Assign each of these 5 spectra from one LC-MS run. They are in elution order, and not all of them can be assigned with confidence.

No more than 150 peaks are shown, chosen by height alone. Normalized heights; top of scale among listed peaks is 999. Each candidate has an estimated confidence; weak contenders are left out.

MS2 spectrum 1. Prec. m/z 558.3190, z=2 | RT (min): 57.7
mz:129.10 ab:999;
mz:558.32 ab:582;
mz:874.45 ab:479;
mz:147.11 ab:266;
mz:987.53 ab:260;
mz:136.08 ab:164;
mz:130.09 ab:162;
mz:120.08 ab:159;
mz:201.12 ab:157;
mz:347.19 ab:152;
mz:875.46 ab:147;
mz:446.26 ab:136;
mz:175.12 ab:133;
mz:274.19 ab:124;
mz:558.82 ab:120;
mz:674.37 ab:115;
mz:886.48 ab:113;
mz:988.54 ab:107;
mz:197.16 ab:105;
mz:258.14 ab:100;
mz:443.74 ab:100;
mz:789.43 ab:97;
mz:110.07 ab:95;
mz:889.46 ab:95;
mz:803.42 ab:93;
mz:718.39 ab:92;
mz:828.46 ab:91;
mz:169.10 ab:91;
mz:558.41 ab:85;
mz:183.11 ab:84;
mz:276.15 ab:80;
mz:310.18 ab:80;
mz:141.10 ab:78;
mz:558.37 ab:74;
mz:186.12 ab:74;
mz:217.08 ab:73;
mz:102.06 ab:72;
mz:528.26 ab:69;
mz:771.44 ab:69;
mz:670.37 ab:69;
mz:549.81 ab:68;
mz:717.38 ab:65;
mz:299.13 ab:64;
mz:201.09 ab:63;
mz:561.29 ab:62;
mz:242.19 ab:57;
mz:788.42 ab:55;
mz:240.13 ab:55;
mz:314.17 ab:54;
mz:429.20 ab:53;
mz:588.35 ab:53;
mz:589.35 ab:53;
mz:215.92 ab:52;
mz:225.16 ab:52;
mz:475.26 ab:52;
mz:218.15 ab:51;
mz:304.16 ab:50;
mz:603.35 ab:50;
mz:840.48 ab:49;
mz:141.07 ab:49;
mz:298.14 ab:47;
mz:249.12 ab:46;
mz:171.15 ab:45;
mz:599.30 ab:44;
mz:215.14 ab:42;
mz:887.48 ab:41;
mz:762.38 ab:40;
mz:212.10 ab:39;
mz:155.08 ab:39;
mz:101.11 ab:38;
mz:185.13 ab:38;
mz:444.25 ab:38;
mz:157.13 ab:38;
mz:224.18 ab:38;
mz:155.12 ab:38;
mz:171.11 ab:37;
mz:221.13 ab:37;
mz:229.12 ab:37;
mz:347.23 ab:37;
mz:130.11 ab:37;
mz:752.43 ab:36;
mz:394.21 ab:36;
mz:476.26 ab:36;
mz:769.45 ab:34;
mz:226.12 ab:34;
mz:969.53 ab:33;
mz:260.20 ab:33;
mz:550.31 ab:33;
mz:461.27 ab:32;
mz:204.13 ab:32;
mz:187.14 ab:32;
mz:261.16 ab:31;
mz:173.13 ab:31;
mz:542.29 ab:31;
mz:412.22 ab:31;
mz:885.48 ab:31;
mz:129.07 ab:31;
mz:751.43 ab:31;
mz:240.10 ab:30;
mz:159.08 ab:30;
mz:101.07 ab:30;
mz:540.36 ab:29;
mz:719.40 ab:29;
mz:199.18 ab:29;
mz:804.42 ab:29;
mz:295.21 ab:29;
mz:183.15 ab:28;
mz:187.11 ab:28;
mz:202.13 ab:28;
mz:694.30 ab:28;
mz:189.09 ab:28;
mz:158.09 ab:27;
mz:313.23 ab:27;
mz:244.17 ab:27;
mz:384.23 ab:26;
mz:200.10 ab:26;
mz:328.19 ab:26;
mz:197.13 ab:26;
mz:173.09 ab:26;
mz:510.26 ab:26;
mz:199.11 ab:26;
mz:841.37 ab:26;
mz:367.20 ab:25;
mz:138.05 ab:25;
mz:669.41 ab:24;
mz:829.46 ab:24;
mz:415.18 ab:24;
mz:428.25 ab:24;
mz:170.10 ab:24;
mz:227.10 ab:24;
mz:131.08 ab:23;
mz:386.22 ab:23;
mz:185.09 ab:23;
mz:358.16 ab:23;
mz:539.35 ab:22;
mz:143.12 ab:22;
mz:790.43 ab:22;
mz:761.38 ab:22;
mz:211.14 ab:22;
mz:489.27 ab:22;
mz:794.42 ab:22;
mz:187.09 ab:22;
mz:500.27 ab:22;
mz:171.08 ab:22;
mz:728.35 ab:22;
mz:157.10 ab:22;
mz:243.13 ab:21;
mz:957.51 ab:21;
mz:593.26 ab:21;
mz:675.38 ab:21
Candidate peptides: not identified

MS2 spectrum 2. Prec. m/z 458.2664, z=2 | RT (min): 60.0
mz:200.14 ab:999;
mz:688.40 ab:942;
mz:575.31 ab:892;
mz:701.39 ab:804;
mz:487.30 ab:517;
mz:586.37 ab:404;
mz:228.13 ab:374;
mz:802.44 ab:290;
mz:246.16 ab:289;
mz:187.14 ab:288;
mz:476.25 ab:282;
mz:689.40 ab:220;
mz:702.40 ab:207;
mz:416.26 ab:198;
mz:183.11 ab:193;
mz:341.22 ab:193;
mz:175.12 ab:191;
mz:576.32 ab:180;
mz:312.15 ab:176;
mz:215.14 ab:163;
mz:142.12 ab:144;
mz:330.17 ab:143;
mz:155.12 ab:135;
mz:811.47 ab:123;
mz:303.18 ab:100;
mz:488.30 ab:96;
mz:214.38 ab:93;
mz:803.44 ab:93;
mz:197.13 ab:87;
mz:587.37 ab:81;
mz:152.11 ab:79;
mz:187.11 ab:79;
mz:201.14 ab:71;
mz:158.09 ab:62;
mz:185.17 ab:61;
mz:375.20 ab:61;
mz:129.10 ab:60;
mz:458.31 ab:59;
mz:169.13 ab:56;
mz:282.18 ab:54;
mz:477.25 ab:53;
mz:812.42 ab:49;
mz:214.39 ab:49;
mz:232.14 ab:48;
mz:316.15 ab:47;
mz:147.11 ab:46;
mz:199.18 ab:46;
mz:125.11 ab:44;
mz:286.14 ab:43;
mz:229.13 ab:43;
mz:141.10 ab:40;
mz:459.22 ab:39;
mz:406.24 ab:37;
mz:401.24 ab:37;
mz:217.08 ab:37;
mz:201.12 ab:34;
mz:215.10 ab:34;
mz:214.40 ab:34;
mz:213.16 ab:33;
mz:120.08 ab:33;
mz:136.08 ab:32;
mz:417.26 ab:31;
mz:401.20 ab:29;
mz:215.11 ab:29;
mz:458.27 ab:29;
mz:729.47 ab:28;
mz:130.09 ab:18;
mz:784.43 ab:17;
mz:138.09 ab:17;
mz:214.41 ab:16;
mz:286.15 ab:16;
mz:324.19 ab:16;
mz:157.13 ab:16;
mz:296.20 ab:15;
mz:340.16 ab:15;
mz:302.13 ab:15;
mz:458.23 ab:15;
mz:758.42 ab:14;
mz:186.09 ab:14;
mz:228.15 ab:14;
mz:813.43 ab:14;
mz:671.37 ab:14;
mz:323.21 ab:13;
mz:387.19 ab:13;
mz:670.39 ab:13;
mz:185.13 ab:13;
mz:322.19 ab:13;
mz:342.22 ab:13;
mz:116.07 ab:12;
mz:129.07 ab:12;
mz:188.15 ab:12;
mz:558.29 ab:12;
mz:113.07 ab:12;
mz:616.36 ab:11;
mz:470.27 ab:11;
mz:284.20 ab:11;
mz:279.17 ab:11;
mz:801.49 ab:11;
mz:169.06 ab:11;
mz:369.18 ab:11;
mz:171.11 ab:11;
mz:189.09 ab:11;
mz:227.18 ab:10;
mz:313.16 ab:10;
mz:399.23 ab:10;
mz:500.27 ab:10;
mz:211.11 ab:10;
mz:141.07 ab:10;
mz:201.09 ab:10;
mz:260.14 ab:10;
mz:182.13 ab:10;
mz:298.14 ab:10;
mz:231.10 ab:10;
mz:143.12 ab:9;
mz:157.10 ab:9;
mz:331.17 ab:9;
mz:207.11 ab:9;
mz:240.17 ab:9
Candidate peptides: {"NLIVTEAR": 0.98}
Mods: none
Calculated monoisotopic mass: 914.5185 Da
Intensity explained: 52%
Bond coverage: 7 of 7
Explained peaks: [(175.12, "y(1)+"), (246.16, "y(2)+"), (375.20, "y(3)+"), (476.25, "y(4)+"), (575.31, "y(5)+"), (688.40, "y(6)+"), (801.49, "y(7)+"), (228.13, "b(2)+"), (341.22, "b(3)+"), (158.09, "y(1)-NH3+"), (228.15, "y(2)-H2O+"), (229.13, "y(2)-NH3+"), (458.23, "y(4)-H2O+"), (558.29, "y(5)-NH3+"), (671.37, "y(6)-NH3+"), (211.11, "b(2)-NH3+"), (323.21, "b(3)-H2O+"), (324.19, "b(3)-NH3+"), (200.14, "a(2)+"), (458.27, "prec++"), (183.11, "VT-H2O internal"), (185.17, "IV-CO internal"), (199.18, "LI-CO internal"), (201.09, "EA internal"), (201.12, "VT internal"), (213.16, "IV internal"), (227.18, "LI internal"), (231.10, "TE internal"), (302.13, "TEA internal"), (312.15, "VTE-H2O internal"), (330.17, "VTE internal"), (401.20, "VTEA internal"), (201.14, "a(2)+ iso1"), (313.16, "VTE-H2O internal iso1"), (331.17, "VTE internal iso1"), (342.22, "b(3)+ iso1"), (477.25, "y(4)+ iso1"), (576.32, "y(5)+ iso1"), (689.40, "y(6)+ iso1")]

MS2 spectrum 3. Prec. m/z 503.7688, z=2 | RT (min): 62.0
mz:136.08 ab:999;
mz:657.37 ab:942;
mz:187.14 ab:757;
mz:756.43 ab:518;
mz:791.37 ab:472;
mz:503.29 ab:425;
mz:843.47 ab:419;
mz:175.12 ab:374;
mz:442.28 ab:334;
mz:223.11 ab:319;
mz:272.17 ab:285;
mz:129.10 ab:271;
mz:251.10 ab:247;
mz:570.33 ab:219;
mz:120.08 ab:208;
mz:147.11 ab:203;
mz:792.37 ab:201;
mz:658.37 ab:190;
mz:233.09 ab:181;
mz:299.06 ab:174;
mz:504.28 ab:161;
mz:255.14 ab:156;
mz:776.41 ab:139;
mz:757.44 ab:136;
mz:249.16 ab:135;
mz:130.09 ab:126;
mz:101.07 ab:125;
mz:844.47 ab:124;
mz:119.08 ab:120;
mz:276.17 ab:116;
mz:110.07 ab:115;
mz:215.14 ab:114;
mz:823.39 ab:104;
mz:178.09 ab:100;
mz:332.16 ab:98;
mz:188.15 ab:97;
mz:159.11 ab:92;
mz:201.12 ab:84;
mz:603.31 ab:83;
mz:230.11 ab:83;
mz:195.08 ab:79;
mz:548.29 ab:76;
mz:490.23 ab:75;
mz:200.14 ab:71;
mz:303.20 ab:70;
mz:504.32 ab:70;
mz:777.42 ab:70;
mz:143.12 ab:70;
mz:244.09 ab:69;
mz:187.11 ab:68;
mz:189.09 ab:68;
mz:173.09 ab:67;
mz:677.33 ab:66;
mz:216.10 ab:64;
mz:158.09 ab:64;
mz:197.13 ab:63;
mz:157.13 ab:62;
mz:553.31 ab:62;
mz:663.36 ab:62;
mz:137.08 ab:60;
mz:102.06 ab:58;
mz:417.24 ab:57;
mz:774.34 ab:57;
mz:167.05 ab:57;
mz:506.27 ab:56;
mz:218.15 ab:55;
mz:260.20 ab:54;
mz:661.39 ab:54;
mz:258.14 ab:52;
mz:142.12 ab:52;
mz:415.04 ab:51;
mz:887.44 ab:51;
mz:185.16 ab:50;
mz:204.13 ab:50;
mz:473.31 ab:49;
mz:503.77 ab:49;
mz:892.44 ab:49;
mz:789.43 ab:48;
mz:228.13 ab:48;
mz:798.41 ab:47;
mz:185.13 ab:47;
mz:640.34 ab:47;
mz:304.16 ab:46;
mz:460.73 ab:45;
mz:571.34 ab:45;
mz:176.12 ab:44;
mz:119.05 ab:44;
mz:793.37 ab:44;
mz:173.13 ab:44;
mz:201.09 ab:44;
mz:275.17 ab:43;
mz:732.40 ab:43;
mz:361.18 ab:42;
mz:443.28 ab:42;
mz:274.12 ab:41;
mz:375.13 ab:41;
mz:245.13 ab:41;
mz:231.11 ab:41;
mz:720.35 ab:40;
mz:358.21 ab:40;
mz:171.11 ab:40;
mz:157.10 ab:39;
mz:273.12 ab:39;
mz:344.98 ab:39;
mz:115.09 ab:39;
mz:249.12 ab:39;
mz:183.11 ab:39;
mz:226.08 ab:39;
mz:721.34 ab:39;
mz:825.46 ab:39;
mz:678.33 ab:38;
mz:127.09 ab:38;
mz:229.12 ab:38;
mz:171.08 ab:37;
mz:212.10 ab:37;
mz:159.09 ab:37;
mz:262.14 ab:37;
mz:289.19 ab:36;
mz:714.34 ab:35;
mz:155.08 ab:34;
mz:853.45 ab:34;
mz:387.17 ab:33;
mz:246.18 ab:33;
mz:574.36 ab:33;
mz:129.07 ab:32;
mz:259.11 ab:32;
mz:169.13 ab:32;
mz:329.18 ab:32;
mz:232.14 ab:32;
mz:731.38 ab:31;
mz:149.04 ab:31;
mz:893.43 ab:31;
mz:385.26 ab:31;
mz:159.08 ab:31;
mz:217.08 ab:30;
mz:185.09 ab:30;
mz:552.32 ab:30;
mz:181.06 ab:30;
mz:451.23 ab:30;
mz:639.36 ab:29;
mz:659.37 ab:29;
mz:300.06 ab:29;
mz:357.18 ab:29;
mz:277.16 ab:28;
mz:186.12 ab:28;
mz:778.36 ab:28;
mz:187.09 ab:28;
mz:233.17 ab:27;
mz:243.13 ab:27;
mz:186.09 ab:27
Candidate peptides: {"YSVSQGIPR": 0.99}
Mods: none
Calculated monoisotopic mass: 1005.5243 Da
Intensity explained: 44%
Bond coverage: 8 of 8
Explained peaks: [(175.12, "y(1)+"), (272.17, "y(2)+"), (385.26, "y(3)+"), (442.28, "y(4)+"), (570.33, "y(5)+"), (657.37, "y(6)+"), (329.18, "y(6)++"), (756.43, "y(7)+"), (843.47, "y(8)+"), (251.10, "b(2)+"), (158.09, "y(1)-NH3+"), (255.14, "y(2)-NH3+"), (553.31, "y(5)-NH3+"), (277.16, "y(5)-NH3++"), (639.36, "y(6)-H2O+"), (640.34, "y(6)-NH3+"), (825.46, "y(8)-H2O+"), (233.09, "b(2)-H2O+"), (332.16, "b(3)-H2O+"), (223.11, "a(2)+"), (503.77, "prec++"), (143.12, "GI-CO internal"), (159.11, "SV-CO internal"), (171.11, "GI internal"), (186.09, "QG internal"), (187.11, "SV internal"), (216.10, "SQ internal"), (273.12, "SQG internal"), (101.07, "imm. Q"), (136.08, "imm. Y"), (137.08, "imm. Y iso1"), (176.12, "y(1)+ iso1"), (443.28, "y(4)+ iso1"), (571.34, "y(5)+ iso1"), (658.37, "y(6)+ iso1"), (757.44, "y(7)+ iso1"), (844.47, "y(8)+ iso1")]

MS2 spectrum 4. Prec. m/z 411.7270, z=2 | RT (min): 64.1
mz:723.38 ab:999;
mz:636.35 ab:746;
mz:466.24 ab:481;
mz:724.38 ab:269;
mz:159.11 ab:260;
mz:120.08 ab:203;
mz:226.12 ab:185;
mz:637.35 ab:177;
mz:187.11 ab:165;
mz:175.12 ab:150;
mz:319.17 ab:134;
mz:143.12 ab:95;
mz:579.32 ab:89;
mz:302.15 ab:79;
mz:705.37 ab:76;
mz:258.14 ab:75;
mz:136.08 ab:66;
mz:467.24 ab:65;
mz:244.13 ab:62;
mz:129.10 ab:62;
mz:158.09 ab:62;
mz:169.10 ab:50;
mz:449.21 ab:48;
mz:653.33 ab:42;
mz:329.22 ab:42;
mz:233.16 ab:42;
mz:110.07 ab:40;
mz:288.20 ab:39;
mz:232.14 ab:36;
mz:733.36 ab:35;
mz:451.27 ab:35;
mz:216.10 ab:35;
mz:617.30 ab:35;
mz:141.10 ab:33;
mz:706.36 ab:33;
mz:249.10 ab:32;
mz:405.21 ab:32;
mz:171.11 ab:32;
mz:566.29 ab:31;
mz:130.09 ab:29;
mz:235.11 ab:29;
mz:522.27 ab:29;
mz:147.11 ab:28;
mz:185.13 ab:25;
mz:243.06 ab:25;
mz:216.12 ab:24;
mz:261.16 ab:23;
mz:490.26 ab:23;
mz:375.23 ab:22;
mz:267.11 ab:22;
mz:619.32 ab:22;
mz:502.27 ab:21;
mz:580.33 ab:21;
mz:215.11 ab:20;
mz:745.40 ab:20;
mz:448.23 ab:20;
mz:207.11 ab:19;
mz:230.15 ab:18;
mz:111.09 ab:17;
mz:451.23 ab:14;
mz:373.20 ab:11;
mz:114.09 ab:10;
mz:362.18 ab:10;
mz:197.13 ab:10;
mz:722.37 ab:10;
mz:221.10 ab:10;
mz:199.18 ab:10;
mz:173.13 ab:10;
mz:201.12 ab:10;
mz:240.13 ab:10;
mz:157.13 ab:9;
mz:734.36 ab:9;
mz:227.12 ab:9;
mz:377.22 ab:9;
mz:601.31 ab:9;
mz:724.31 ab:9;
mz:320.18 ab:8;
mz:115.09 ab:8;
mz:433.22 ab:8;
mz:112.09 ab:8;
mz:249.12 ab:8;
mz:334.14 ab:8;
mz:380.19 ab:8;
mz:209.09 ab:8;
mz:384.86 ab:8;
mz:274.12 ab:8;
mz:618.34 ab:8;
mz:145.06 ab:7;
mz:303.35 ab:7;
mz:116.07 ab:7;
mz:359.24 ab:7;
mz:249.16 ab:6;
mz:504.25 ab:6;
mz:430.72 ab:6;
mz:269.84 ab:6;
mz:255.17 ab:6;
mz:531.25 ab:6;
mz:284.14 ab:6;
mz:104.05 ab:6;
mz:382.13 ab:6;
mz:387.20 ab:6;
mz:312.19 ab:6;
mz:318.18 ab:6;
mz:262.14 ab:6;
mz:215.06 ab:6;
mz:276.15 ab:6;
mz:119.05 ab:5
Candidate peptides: {"VSGLFSGR": 0.98}
Mods: none
Calculated monoisotopic mass: 821.4396 Da
Intensity explained: 80%
Bond coverage: 7 of 7
Explained peaks: [(175.12, "y(1)+"), (232.14, "y(2)+"), (319.17, "y(3)+"), (466.24, "y(4)+"), (579.32, "y(5)+"), (636.35, "y(6)+"), (723.38, "y(7)+"), (187.11, "b(2)+"), (244.13, "b(3)+"), (158.09, "y(1)-NH3+"), (215.11, "y(2)-NH3+"), (302.15, "y(3)-NH3+"), (448.23, "y(4)-H2O+"), (449.21, "y(4)-NH3+"), (618.34, "y(6)-H2O+"), (619.32, "y(6)-NH3+"), (705.37, "y(7)-H2O+"), (169.10, "b(2)-H2O+"), (226.12, "b(3)-H2O+"), (159.11, "a(2)+"), (143.12, "GL-CO internal"), (145.06, "SG internal"), (171.11, "GL internal"), (207.11, "FS-CO internal"), (233.16, "LF-CO internal"), (235.11, "FS internal"), (240.13, "SGL-H2O internal"), (258.14, "SGL internal"), (261.16, "LF internal"), (318.18, "GLF internal"), (405.21, "SGLF internal"), (112.09, "imm. R-NH3"), (120.08, "imm. F"), (227.12, "b(3)-H2O+ iso1"), (320.18, "y(3)+ iso1"), (467.24, "y(4)+ iso1"), (580.33, "y(5)+ iso1"), (637.35, "y(6)+ iso1"), (724.38, "y(7)+ iso1")]

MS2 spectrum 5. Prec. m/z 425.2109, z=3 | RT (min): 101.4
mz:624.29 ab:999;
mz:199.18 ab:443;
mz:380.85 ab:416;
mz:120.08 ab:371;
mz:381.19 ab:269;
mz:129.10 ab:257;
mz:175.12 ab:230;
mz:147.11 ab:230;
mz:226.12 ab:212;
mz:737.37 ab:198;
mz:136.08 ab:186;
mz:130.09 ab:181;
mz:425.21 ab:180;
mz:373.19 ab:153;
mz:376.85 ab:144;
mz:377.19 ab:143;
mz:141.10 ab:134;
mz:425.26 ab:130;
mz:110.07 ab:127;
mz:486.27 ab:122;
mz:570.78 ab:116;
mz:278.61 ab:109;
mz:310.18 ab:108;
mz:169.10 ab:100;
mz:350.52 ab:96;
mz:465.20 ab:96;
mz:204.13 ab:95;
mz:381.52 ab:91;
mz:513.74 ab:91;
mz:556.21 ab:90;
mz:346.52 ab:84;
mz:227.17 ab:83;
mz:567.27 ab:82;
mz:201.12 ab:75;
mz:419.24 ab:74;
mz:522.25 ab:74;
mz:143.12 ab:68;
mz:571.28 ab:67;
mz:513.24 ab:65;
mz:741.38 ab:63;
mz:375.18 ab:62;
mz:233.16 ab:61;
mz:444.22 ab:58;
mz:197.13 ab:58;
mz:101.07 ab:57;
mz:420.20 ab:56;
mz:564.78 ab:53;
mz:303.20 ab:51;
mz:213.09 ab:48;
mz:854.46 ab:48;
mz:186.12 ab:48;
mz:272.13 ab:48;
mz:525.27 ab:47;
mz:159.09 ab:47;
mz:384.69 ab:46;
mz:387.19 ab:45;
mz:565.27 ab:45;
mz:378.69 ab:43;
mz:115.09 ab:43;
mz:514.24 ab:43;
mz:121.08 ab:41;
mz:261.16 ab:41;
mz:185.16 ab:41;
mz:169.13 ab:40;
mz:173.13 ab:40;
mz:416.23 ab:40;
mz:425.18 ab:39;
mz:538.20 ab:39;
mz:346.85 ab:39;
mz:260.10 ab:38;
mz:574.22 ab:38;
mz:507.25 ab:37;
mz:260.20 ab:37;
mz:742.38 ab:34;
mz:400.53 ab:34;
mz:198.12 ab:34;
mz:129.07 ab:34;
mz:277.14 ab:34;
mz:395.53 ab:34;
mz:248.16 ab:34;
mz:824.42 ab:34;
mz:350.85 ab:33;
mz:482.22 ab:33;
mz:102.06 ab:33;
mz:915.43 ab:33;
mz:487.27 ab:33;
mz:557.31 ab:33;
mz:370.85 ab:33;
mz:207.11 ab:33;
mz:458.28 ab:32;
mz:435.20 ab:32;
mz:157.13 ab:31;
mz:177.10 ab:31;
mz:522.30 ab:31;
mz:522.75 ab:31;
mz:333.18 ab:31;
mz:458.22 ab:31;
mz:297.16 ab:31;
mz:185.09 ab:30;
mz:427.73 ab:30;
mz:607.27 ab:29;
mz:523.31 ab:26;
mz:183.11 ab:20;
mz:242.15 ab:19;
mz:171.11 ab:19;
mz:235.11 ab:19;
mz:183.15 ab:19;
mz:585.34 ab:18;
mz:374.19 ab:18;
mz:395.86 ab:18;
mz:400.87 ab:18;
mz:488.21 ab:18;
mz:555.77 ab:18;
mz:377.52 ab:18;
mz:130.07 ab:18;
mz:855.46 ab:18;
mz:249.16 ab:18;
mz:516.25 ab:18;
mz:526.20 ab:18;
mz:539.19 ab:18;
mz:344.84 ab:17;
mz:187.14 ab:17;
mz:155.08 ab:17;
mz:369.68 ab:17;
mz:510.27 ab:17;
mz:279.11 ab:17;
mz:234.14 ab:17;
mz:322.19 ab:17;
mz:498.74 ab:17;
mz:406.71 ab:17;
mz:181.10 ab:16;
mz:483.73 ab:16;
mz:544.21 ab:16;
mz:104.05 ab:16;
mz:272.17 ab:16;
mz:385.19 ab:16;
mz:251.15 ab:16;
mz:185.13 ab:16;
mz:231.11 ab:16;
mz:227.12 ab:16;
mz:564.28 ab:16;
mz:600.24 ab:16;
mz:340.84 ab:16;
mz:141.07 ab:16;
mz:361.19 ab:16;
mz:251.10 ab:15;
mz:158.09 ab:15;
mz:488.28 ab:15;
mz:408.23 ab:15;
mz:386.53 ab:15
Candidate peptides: no reliable match

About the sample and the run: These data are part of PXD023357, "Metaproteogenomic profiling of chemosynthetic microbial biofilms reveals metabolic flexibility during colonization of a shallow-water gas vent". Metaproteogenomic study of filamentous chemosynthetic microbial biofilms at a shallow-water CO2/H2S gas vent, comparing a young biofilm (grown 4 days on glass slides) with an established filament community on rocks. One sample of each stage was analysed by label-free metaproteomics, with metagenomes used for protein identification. Experimental condition: organism: microbial mat metagenome (Epsilon- and Gammaproteobacteria); material: filamentous microbial biofilm; setting: shallow-water marine gas vent, about 3 m depth; extract: total protein, Laemmli buffer and urea, in-gel trypsin digest; method: label-free nanoLC-MS/MS, C18, Q Exactive HF, data-dependent acquisition. The sample was digested using trypsin.